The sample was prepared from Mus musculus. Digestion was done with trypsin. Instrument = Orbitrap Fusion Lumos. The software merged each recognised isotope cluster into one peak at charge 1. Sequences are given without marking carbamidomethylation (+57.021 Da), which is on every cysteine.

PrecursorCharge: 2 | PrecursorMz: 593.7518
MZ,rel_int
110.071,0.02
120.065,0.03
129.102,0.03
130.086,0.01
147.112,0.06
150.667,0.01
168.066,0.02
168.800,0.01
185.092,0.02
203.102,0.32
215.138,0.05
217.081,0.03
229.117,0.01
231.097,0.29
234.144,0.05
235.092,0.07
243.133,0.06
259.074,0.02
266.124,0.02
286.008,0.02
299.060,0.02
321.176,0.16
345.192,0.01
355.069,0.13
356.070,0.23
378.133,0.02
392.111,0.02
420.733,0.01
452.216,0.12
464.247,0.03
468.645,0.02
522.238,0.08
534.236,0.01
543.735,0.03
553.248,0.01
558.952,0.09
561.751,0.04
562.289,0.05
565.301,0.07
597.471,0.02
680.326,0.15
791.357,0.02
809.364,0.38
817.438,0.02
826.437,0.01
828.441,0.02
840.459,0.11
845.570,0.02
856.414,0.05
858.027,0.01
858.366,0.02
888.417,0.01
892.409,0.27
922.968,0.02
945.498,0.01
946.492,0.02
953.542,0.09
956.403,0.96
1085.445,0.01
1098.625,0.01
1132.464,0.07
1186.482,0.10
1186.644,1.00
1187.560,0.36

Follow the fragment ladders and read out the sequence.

Neutral mass 1185.489 Da (precursor m/z 593.7518, 2+).

Here is the y series, read from the C-terminus and starting from water plus a proton (19.018):
y1 147.112: +128.094 = K
y2 234.144: +87.032 = S
y3 321.176: +87.032 = S
y4 452.216: +131.040 = M
y5 565.301: +113.085 = L/I
y6 680.326: +115.025 = D
y7 809.364: +129.038 = E
y8 956.403: +147.039 = M(+15.99)
y9 1085.445: +129.042 = E
From the last y ion up to MH+: 101.05 = T

b ladder (N-terminus first), start = proton (1.007):
b2 231.097: +230.090 = maybe E + T, or M + V; order not shown
b3 378.133: +147.036 = M(+15.99)

The matched peptide is TEM(ox)EDLMSSK, calculated mass 1185.489 Da. These steps cannot tell L from I.

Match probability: 99%
Annotation: 956.40: y_8; 809.36: y_7; 203.10: a_2; 231.10: b_2; 892.41: y_8-CH4SO; 321.18: y_3; 680.33: y_6; 452.22: y_4; 565.30: y_5; 147.11: y_1; 234.14: y_2; 561.75: prec-CH4SO 2+; 129.10: y_1-H2O; 791.36: y_7-H2O; 378.13: b_3; 392.11: internal M(ox)ED; 1085.45: y_9; 130.09: y_1-NH3; 229.12: internal DL